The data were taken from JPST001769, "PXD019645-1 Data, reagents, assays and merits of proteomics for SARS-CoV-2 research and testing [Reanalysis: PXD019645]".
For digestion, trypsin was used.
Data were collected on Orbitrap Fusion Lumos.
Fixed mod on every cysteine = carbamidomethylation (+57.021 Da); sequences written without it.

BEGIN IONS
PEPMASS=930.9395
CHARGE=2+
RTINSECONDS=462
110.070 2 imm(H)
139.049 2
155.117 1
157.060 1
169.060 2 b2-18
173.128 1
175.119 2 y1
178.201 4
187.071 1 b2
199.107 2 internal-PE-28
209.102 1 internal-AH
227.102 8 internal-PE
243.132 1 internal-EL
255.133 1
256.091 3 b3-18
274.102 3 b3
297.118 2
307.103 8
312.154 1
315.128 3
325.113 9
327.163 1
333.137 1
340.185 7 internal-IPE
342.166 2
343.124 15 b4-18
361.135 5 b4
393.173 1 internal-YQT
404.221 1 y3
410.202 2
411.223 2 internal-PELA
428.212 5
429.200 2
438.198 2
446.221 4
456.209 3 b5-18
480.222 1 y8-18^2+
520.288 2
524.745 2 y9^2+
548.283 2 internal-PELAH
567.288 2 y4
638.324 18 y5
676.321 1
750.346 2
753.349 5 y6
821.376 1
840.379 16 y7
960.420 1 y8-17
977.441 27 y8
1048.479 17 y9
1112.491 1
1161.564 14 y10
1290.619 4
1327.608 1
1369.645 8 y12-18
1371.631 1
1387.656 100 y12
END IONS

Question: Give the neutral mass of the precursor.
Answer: Subtract 1.00728 from the m/z and multiply the result by 2: 1859.864 Da.

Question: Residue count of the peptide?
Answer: A total of 17 residues.

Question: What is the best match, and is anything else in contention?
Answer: EGSSIPELAHSDAYQTR - near certain

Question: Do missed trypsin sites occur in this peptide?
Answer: No missed sites.